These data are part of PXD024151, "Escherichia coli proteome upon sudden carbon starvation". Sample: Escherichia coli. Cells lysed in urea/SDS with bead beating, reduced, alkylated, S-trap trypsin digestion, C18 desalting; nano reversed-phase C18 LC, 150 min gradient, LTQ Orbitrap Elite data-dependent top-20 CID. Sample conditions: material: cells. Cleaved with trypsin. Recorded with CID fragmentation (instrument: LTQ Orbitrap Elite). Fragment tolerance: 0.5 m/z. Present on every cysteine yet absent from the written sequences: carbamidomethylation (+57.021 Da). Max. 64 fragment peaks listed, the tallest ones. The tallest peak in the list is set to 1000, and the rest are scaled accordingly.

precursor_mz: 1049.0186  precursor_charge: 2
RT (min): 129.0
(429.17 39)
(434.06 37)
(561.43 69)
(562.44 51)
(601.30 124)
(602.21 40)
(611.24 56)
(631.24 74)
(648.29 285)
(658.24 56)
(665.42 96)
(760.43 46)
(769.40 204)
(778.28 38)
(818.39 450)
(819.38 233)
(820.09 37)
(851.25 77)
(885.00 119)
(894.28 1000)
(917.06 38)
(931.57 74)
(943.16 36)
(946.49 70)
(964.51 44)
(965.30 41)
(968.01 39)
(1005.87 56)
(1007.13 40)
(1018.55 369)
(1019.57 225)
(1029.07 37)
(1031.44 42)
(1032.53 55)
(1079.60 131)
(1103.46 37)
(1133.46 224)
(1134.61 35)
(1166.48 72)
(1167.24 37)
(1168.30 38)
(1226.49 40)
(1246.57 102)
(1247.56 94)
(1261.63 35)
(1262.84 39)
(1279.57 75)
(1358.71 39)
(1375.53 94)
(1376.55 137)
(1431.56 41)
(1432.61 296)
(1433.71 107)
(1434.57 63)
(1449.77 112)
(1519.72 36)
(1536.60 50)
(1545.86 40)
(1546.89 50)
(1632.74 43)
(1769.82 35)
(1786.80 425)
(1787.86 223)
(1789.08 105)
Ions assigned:
y5: 561.43
y6: 648.29
y8: 818.39
y9: 931.57
y10: 1018.55
y11: 1133.46
y12: 1246.57
y13: 1375.53
y14: 1432.61
y15: 1545.86
y16: 1632.74
y18: 1786.80
y18^2: 894.28
b6: 665.42
b8: 851.25
b9: 964.51
b10: 1079.60
b11: 1166.48
b12: 1279.57
b14: 1449.77
b15: 1536.60
y6-NH3: 631.24
y13-NH3: 1358.71
y18-NH3: 1769.82
y18-H2O^2: 885.00
b9-H2O: 946.49
b12-H2O: 1261.63
b14-H2O: 1431.56
y8 M+1: 819.38
y10 M+1: 1019.57
y11 M+1: 1134.61
y12 M+1: 1247.56
y14 M+1: 1433.71
y18 M+1: 1787.86
Rank 1: YM(+15.99)PGSLGELDSLGLSGSEIR
Match confidence: secure, 99%
Could also be: none
PTMs: oxidation on M2; Molecular formula: C89H145N23O33S; Error: +6.2 ppm; Bonds covered: 12 of 19; Source protein: Ribonuclease D (rnd, P09155); Protein positions: 250-269; Organism: Escherichia coli; Precursor neutral mass: 2096.023 Da